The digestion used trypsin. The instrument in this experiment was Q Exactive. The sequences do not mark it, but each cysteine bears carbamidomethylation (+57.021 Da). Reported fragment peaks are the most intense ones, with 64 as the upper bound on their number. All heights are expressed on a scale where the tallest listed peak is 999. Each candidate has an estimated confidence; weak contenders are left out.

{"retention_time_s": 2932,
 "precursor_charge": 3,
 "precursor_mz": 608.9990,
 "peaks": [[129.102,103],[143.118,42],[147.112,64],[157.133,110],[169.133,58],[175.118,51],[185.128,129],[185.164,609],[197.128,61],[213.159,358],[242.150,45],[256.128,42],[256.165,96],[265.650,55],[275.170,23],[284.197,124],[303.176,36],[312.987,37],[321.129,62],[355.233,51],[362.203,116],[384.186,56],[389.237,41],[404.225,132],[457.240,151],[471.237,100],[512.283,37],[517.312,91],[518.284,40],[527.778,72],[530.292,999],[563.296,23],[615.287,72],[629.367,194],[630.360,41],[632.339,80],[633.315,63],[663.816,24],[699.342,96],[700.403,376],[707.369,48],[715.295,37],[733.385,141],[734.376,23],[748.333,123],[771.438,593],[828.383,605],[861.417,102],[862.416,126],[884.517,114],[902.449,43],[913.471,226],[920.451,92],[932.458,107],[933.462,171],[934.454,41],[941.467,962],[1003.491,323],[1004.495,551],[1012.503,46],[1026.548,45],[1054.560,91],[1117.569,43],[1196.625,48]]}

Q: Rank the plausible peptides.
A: LDREDAAGLIAAVPASGAK
Match probability: 99%

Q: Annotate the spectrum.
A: y1-H2O 129.10, y1 147.11, int IA-CO 157.13, int VP-CO 169.13, int IA 185.13, int VP 197.13, int AGL 242.15, int PAS 256.13, int IAA 256.17, y6^2+ 265.65, y3 275.17, y4 362.20, int PASGA 384.19, b9^2+ 471.24, y6-H2O 512.28, b10^2+ 527.78, y6 530.29, b11^2+ 563.30, y8 700.40, y9 771.44, b8 828.38, y10 884.52, a9 913.47, b9 941.47, b10 1054.56, b12 1196.63
Probable co-eluting peptide: VLAALDDELEK, 2+, precursor 608.33. Ions: b2 213.16, b3 284.20, b4 355.23, y3 389.24, y4 518.28, y6 748.33, y7 861.42, y8 932.46, y9 1003.49